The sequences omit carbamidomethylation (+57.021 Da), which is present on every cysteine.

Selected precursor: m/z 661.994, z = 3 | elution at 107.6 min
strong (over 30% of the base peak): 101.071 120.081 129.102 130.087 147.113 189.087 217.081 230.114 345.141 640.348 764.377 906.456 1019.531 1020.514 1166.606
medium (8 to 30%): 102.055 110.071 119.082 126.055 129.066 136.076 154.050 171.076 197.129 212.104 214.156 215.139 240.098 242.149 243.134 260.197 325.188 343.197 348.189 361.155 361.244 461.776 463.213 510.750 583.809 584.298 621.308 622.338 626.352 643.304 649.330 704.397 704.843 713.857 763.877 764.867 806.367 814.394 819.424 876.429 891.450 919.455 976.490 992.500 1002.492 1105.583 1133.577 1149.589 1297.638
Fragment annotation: y1 = 147.113 | y3 = 348.189 | y4 = 463.213 | y6 = 704.397 | y7 = 819.424 | y8 = 906.456 | y9 = 1019.531 | y10 = 1166.606 | y10^2 = 583.809 | y11 = 1297.638 | y11^2 = 649.330 | y13^2 = 763.877 | b2 = 217.081 | b3 = 345.141 | b12^2 = 704.843 | y1-H2O = 129.102 | y1-NH3 = 130.087 | y10-NH3 = 1149.589 | a2 = 189.087 | int(QIT-H2O) = 325.188 | int(QIT) = 343.197 | int(TQM) = 361.155 | Imm-Q = 101.071 | Imm-E = 102.055 | Imm-F = 120.081 | y13^2 isotope = 764.377
First choice: SEQITQMFLSDKIDSNK [very strong, 99%]
PTMs: none
Elemental formula: C84H138N22O31S
Theoretical neutral mass: 1982.9619 Da
Bond coverage: 13 of 16
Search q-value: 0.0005
Protein's organism: Saccharomyces cerevisiae
Residues the ladder does not order: S1-E2, T5-Q6, S15-N16

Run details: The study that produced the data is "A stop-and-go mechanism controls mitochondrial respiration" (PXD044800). The sample was sourced from Saccharomyces cerevisiae. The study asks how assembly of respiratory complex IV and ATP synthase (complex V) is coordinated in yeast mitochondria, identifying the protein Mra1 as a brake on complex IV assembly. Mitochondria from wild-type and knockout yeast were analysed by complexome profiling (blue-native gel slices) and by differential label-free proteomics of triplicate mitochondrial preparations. Conditions of this sample: material: mitochondria. enzyme=trypsin. For these measurements the instrument was Orbitrap Exploris 480.